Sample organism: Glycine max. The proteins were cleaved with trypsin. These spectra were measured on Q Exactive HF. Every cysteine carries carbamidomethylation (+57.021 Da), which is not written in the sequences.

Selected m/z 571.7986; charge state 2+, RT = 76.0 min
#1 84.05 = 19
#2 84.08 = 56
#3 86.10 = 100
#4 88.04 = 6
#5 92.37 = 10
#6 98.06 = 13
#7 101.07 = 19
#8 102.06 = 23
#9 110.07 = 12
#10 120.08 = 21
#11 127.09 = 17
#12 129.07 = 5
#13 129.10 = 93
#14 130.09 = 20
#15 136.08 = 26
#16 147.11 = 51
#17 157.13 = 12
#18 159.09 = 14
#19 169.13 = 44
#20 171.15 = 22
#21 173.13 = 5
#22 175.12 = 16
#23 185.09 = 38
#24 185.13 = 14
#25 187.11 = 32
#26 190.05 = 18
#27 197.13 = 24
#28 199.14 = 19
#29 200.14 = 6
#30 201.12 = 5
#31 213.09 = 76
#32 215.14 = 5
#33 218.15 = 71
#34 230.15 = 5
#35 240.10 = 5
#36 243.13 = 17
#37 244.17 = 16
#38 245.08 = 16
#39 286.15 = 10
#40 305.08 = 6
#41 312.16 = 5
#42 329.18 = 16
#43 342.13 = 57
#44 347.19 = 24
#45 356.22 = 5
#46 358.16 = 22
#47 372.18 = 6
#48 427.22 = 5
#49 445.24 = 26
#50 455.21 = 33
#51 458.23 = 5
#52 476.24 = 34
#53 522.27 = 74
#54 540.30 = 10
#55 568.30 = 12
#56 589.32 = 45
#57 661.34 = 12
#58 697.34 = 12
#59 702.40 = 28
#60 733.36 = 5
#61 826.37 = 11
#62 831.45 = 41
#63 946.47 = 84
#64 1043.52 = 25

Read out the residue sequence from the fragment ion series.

Charge 2+ and m/z 571.7986 put the neutral mass of the precursor at 1141.583 Da.

y series, reading in from the C-terminus, initial value water plus a proton (19.018):
y1 147.11: +128.09 = K
y2 218.15: +71.04 = A
y3 347.19: +129.04 = E
y4 476.24: +129.05 = E
y5 589.32: +113.08 = L/I
y6 702.40: +113.08 = L/I
y7 831.45: +129.05 = E
y8 946.47: +115.02 = D
y9 1043.52: +97.05 = P
From the last y ion to the intact peptide (MH+): 99.07 = V

The b series is read from the N-terminus and starts from a proton (1.007):
b2 197.13: +196.12 = a gap that may be P + V (this step gives no order)
b3 312.16: +115.03 = D

The matched peptide is VPDELLEEAK, calculated mass 1141.587 Da. Note that the steps do not separate L from I.

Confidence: high
Labelled peaks: {"imm. L/I": 86.10, "y1-H2O": 129.10, "y8": 946.47, "int(PD)": 213.09, "y9++": 522.27, "y2": 218.15, "int(PDE)": 342.13, "imm. K-NH3": 84.08, "y1": 147.11, "y5": 589.32, "a2": 169.13, "y7": 831.45, "int(PD-CO)": 185.09, "y4": 476.24, "int(PDEL)": 455.21, "y6": 702.40, "y9": 1043.52, "b2": 197.13, "y3": 347.19, "imm. E": 102.06, "int(DEL)": 358.16, "y1-NH3": 130.09, "imm. E-H2O": 84.05, "int(EL)": 243.13, "y3-H2O": 329.18, "int(DE)": 245.08, "int(PDELLE)": 697.34, "int(PDELL)": 568.30, "y5-H2O++": 286.15, "int(LEE)": 372.18, "imm. D": 88.04, "y2-H2O": 200.14, "y2-NH3": 201.12, "b3": 312.16, "int(EL-CO)": 215.14, "int(ELL)": 356.22, "y4-H2O": 458.23}